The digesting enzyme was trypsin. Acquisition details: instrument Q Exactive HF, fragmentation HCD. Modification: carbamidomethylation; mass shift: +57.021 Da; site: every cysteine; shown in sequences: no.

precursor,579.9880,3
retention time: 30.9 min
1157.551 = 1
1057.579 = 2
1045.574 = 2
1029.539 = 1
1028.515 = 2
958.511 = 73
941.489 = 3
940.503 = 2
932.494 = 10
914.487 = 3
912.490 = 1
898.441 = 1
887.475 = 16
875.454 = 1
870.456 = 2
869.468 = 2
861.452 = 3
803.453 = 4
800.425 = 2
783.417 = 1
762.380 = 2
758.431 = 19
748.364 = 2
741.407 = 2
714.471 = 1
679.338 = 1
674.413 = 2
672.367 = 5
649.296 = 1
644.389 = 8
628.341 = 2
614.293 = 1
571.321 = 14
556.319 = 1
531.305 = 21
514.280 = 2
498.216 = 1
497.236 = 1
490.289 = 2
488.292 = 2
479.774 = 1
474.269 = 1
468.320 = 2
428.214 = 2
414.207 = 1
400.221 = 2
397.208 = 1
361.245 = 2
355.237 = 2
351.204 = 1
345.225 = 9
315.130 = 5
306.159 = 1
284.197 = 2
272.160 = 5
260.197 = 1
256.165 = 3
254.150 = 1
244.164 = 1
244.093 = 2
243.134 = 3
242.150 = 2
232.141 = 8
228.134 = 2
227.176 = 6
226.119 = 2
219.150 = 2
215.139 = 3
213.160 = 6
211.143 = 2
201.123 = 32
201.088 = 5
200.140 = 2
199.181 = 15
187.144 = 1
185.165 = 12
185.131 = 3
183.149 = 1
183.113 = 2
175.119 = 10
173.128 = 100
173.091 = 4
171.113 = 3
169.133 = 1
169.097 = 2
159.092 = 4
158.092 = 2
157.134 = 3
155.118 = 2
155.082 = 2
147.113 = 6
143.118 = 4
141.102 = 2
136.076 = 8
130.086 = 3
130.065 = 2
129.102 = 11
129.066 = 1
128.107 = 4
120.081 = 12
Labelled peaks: 158.092 -> y1-NH3; 175.119 -> y1; 185.165 -> a2; 213.160 -> b2; 284.197 -> b3; 345.225 -> y3; 355.237 -> b4; 468.320 -> b5; 474.269 -> y4; 571.321 -> y5; 672.367 -> y6; 800.425 -> y7; 1028.515 -> y9; 1157.551 -> y10
Top hit: IVAALLENNQTPEGIR
Assignment confidence: highly likely
Mods: none; Chemical formula: C75H128N22O25; Monoisotopic mass: 1736.9421 Da; Precursor mass error: +0.0 ppm; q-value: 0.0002; Neutral mass: 1736.942 Da; Residues the ladder does not order: I1-V2, G14-I15